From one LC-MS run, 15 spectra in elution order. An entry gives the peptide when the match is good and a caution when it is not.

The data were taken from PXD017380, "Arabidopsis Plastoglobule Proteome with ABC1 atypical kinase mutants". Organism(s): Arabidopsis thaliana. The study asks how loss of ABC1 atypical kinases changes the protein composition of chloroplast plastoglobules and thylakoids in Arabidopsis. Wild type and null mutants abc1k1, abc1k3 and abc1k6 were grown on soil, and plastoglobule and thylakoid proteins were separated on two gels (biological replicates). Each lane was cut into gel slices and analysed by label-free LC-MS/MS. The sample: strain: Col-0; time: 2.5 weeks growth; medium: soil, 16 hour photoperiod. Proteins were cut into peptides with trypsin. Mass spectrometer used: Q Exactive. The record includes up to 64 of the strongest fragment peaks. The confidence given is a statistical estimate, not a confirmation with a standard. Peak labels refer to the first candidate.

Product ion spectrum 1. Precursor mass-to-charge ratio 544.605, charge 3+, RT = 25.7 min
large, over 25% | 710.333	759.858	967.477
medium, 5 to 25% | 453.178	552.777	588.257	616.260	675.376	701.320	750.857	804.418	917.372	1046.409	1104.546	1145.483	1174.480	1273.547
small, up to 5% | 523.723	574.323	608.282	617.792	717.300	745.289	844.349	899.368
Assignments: 574.323 y5+ | 675.376 y6+ +T | 804.418 y7+ +E | 967.477 y8+ +Y | 1104.546 y9+ +H | 552.777 y9++ | 710.333 y12++ +GEE | 759.858 y13++ +V | 701.320 y12-H2O++ | 750.857 y13-H2O++ | 453.178 int. GEEH
Proposed peptide: IVGEEHYETAQ(deam)QVK (0.50); or IVGEEHYETAQQ(deam)VK (0.50)
The site of the modification is ambiguous.
From protein: ATP synthase subunit beta, chloroplastic (atpB, P19366)
Observed mass: 1630.793 Da

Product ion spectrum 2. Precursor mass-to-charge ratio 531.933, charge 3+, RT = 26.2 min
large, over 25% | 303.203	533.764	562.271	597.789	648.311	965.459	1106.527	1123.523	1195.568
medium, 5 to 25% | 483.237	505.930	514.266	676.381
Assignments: 676.381 y5+ | 965.459 y7+ +C(cam)E | 483.237 y7++ | 533.764 y8++ +T | 1123.523 y9+ +G | 562.271 y9++ | 597.789 y10++ +A | 648.311 y11++ +T | 1106.527 y9-NH3+
Proposed peptide: LNATAGTC(cam)EEMIKR (0.45); or LNATAGTC(cam)EEMLKR (0.45)
Leucine and isoleucine cannot be told apart here.
Observed mass: 1592.777 Da

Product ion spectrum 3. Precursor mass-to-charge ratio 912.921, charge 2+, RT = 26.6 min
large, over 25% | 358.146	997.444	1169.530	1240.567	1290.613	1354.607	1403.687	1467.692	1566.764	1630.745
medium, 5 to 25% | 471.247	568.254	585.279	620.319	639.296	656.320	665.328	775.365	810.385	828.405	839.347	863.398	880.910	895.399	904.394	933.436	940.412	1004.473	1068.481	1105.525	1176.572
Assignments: 665.328 y5+ | 940.412 y7+ +TC(pam) | 997.444 y8+ +G | 1068.481 y9+ +A | 1169.530 y10+ +T | 1240.567 y11+ +A | 1354.607 y12+ +N | 1467.692 y13+ +L | 1630.745 y14+ +Y | 358.146 b3+ +GHY | 471.247 b4+ +L | 585.279 b5+ +N | 656.320 b6+ +A | 828.405 b8+ +TA | 775.365 y6-CH4SO+ | 933.436 y8-CH4SO+ | 1004.473 y9-CH4SO+ | 1105.525 y10-CH4SO+ | 1176.572 y11-CH4SO+ | 1290.613 y12-CH4SO+ | 1403.687 y13-CH4SO+ | 1566.764 y14-CH4SO+ | 568.254 b5-NH3+ | 639.296 b6-NH3+ | 810.385 b8-H2O+ | 904.394 parent-NH3++
Proposed peptide: GHYLNATAGTC(pam)EEM(ox)IK (0.35); or GHYLNATAGTC(pam)EEM(ox)LK (0.35)
Leucine and isoleucine cannot be told apart here.
Observed mass: 1823.827 Da

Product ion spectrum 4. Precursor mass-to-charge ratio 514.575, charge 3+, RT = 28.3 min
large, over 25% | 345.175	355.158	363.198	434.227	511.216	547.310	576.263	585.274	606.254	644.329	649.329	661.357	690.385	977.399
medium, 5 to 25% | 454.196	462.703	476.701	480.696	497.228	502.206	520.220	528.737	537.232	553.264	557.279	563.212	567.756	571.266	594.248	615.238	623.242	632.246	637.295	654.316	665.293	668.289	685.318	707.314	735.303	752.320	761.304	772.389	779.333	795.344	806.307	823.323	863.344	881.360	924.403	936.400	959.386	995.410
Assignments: 434.227 y4+ | 547.310 y5+ +L | 661.357 y6+ +N | 528.737 y9++ +NE(al)Q | 585.274 y10++ +I | 881.360 b8+ | 995.410 b9+ +N | 345.175 y3-H2O+ | 644.329 y6-NH3+ | 772.389 y7-NH3+ | 924.403 y8-H2O+ | 462.703 y8-H2O++ | 520.220 y9-NH3++ | 576.263 y10-H2O++ | 654.316 y12-H2O++ | 355.158 b4-H2O+ | 735.303 b7-H2O+ | 863.344 b8-H2O+ | 977.399 b9-H2O+
Proposed peptide: ESGVINEQNLAESK, carrying an aluminium ion in place of three protons (+23.958 Da) at an undetermined site (0.20); or ESGVINEQNIAESK with an aluminium ion in place of three protons (+23.958 Da); the site is not settled (0.20)
Leucine and isoleucine cannot be told apart here.
Observed mass: 1540.703 Da

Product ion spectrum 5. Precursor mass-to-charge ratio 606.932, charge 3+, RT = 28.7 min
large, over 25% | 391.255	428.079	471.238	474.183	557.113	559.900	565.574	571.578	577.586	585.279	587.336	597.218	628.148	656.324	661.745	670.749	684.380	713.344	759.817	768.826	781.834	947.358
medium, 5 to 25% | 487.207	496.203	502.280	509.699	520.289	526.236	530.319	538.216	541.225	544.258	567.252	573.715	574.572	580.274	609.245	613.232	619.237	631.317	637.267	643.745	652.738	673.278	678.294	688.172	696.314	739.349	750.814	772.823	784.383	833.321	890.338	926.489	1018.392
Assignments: 520.289 y4+ | 673.278 y5+ +E(al) | 833.321 y6+ +C(cam) | 496.203 y8++ +GT | 471.238 b4+ | 585.279 b5+ +N | 656.324 b6+ +A | 502.280 y4-H2O+ | 573.715 y10-NH3++ | 609.245 y11-NH3++ | 739.349 b7-H2O+
Proposed peptide: GHYLNATAGTC(cam)EEMIK plus an aluminium ion in place of three protons (+23.958 Da), site not determined (0.20); or GHYLNATAGTC(cam)EEMLK and an aluminium ion in place of three protons (+23.958 Da), position not fixed by the fragments (0.20)
Leucine and isoleucine cannot be told apart here.
Observed mass: 1817.774 Da

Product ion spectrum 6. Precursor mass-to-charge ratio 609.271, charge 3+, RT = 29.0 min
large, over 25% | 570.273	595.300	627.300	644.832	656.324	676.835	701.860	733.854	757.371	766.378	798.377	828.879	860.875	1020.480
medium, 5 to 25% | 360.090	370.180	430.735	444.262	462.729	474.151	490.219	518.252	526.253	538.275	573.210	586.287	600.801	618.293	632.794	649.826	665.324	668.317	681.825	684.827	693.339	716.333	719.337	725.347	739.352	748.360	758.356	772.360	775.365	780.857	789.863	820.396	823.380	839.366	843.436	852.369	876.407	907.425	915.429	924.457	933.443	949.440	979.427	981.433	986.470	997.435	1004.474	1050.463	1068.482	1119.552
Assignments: 924.457 y6+ | 462.729 y6++ | 570.273 y8++ +SQ | 627.300 y9++ +N | 676.835 y10++ +V | 733.854 y11++ +N | 798.377 y12++ +E | 474.151 b4+ | 573.210 b5+ +V | 907.425 y6-NH3+ | 518.252 y7-NH3++ | 618.293 y9-H2O++ | 668.317 y10-NH3++ | 725.347 y11-NH3++ | 789.863 y12-NH3++
Proposed peptide: DDENVNSQPFMRW(diox)R (0.20); or DDENVNSQPFM(diox)RWR (0.15)
The site of the modification is ambiguous.
Observed mass: 1824.791 Da

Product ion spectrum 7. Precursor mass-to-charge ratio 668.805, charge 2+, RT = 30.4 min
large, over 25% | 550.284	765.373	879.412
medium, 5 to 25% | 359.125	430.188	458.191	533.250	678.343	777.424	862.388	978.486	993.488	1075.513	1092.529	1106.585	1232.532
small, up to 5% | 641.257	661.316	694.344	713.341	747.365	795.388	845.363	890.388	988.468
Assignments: 550.284 y4+ | 678.343 y5+ +Q | 765.373 y6+ +S | 879.412 y7+ +N | 978.486 y8+ +V | 1092.529 y9+ +N | 359.125 b3+ +DEN | 458.191 b4+ +V | 533.250 y4-NH3+ | 661.316 y5-NH3+ | 747.365 y6-H2O+ | 862.388 y7-NH3+ | 1075.513 y9-NH3+ | 641.257 b6-H2O+
Proposed peptide: DENVNSQPFMR (0.99)
Chemical formula: C55H85N17O20S
Observed mass: 1335.595 Da
Termini: one end was not made by the enzyme

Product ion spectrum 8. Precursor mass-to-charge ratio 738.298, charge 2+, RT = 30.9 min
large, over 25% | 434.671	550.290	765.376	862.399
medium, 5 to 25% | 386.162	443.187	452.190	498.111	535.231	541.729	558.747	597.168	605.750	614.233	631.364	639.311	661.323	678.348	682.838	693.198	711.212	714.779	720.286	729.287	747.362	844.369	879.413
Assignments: 550.290 y4+ | 678.348 y5+ +Q | 765.376 y6+ +S | 879.413 y7+ +N | 498.111 b4+ | 597.168 b5+ +V | 711.212 b6+ +N | 661.323 y5-NH3+ | 747.362 y6-H2O+ | 862.399 y7-NH3+ | 693.198 b6-H2O+ | 729.287 parent-H2O++
Proposed peptide: DDENVNSQPFMR, carrying an aluminium ion in place of three protons (+23.958 Da) at an undetermined site (0.40)
Observed mass: 1474.581 Da

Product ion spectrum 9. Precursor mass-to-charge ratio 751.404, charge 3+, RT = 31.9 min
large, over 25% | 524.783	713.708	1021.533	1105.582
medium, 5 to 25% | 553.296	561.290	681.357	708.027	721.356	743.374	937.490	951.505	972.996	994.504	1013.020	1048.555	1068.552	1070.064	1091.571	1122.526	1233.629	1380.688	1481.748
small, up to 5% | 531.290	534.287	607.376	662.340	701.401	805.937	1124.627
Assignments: 531.290 y4+ | 701.401 y6+ +GI | 951.505 y8+ +PH(ox) | 1048.555 y9+ +P | 524.783 y9++ | 1105.582 y10+ +G | 553.296 y10++ | 1233.629 y11+ +Q | 1380.688 y12+ +F | 1481.748 y13+ +T | 937.490 y16++ +YTK | 972.996 y17++ +A | 1021.533 y18++ +P | 681.357 y18+++ | 1070.064 y19++ +P | 713.708 y19+++ | 1013.020 y18-NH3++
Proposed peptide: IPPAYTKTFQGPPH(ox)GIQVER (0.40); or IPPAYTKTFQGPP(ox)HGIQVER (0.35)
The site of the modification is ambiguous.
Observed mass: 2251.190 Da

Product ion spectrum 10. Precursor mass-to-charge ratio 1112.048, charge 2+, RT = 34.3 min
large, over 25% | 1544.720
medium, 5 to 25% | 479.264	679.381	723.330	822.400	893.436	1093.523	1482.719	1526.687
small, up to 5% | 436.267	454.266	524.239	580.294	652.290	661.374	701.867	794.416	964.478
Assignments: 652.290 y7+ | 723.330 y8+ +A | 822.400 y9+ +V | 893.436 y10+ +A | 964.478 y11+ +A | 1544.720 y17+ | 679.381 b7+ | 661.374 b7-H2O+
Proposed peptide: VTPQPGVPPEEAGAAVAAESSTGT (0.60)
Observed mass: 2222.081 Da

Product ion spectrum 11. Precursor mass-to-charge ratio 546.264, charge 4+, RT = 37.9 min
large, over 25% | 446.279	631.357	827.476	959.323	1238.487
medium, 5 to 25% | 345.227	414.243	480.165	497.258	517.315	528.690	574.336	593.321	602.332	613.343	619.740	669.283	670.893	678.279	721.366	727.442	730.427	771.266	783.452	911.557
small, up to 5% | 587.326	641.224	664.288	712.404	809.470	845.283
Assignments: 345.227 y3+ +LGR | 446.279 y4+ +T | 517.315 y5+ +A | 574.336 y6+ +G | 631.357 y7+ +G | 730.427 y8+ +V | 827.476 y9+ +P | 414.243 y9++ | 641.224 b6+ | 845.283 b8+ +M(ox)G | 959.323 b9+ +N | 613.343 y7-H2O+ | 809.470 y9-H2O+ | 1238.487 b12-H2O+
Proposed peptide: GMDVVDM(ox)GNPLSVPVGGATLGR and an aluminium ion in place of three protons (+23.958 Da), position not fixed by the fragments (0.30); or GM(ox)DVVDMGNPLSVPVGGATLGR + an aluminium ion in place of three protons (+23.958 Da) (site open) (0.10)
The site of the modification is ambiguous.
Observed mass: 2181.027 Da

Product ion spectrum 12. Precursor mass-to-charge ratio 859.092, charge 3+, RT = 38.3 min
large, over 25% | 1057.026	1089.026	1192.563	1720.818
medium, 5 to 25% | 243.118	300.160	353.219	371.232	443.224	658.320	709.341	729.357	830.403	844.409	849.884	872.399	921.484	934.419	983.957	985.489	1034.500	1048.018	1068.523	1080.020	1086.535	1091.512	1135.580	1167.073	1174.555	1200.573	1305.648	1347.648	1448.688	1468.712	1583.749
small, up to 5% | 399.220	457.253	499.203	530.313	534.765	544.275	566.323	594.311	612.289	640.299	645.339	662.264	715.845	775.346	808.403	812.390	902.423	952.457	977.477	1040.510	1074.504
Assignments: 443.224 y4+ | 544.275 y5+ +T | 658.320 y6+ +N | 729.357 y7+ +A | 830.403 y8+ +T | 977.477 y9+ +F | 1034.500 y10+ +G | 1091.512 y11+ +G | 1192.563 y12+ +T | 1305.648 y13+ +L | 1468.712 y14+ +Y | 1583.749 y15+ +D | 1720.818 y16+ +H | 934.419 y17++ +M(ox) | 983.957 y18++ +V | 1040.510 y19++ +I | 1089.026 y20++ +P | 300.160 b3+ +ELG | 399.220 b4+ +V | 1167.073 b22++ | 640.299 y6-H2O+ | 812.390 y8-H2O+ | 1074.504 y11-NH3+ | 1174.555 y12-H2O+ | 902.423 y17-CH4SO++ | 1057.026 y20-CH4SO++ | 1080.020 y20-H2O++ | 371.232 a4+ | 457.253 int. PIVM(ox) | 499.203 int. VM(ox)HD | 594.311 int. PIVM(ox)H | 709.341 int. PIVM(ox)HD
Proposed peptide: ELGVPIVM(ox)HDYLTGGFTANTSLSH (0.85); or ELGVPIVMH(ox)DYLTGGFTANTSLSH (0.10)
The site of the modification is ambiguous.
Chemical formula: C114H175N29O37S
From protein: Ribulose bisphosphate carboxylase large chain (rbcL, O03042)
Observed mass: 2574.254 Da
Termini: one end was not made by the enzyme

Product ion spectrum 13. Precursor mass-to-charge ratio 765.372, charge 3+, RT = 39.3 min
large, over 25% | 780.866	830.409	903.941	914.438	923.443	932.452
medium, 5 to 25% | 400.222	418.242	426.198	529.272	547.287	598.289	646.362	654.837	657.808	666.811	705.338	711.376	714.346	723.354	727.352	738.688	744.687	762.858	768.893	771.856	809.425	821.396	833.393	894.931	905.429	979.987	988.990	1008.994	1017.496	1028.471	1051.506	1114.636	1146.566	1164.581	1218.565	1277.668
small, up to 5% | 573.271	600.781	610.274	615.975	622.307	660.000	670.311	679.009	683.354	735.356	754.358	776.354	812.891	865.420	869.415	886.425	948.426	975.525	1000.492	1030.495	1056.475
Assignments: 418.242 y3+ +KDR | 547.287 y4+ +E | 646.362 y5+ +V | 809.425 y6+ +Y | 610.274 y9++ +RD(al)D | 666.811 y10++ +L | 723.354 y11++ +L | 780.866 y12++ +D | 830.409 y13++ +V | 903.941 y14++ +F | 932.452 y15++ +G | 988.990 y16++ +L | 400.222 y3-H2O+ | 529.272 y4-H2O+ | 657.808 y10-H2O++ | 714.346 y11-H2O++ | 771.856 y12-H2O++ | 821.396 y13-H2O++ | 894.931 y14-H2O++ | 923.443 y15-H2O++ | 979.987 y16-H2O++ | 1030.495 y17-H2O++ | 865.420 b15-H2O++ | 1051.506 b18-H2O++
Proposed peptide: ESTLGFVDLLRDDYVEKDR + an aluminium ion in place of three protons (+23.958 Da) (site open) (0.90)
From protein: Ribulose bisphosphate carboxylase large chain (rbcL, O03042)
Observed mass: 2293.094 Da

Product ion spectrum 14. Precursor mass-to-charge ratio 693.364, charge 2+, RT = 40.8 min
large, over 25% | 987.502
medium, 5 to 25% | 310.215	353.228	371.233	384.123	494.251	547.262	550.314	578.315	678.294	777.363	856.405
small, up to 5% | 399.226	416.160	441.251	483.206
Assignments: 678.294 y5+ | 777.363 y6+ +V | 987.502 y8+ +PI | 494.251 y8++ | 399.226 b4+ | 371.233 a4+ | 310.215 int. VPI | 416.160 int. HDY | 483.206 int. VMHD | 578.315 int. PIVMH
Proposed peptide: ELGVPIVMHDYL (0.90)
Chemical formula: C64H100N14O18S
Observed mass: 1384.713 Da
Termini: one end was not made by the enzyme

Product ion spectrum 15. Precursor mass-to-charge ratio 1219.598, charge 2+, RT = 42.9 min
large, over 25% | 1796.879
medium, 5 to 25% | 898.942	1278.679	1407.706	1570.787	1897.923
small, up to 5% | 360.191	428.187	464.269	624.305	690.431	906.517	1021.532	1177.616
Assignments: 464.269 y4+ | 690.431 y6+ +IL | 906.517 y8+ +TD | 1021.532 y9+ +D | 1177.616 y10+ +K(fo) | 1278.679 y11+ +T | 1407.706 y12+ +E | 1570.787 y13+ +Y | 1796.879 y15+ +PE | 898.942 y15++ | 1897.923 y16+ +T | 360.191 b3-H2O+ | 624.305 b5-H2O+
Proposed peptide: LTYYTPEYETK(fo)DTDILAAFR (0.90)
Chemical formula: C112H164N24O37
Observed mass: 2437.181 Da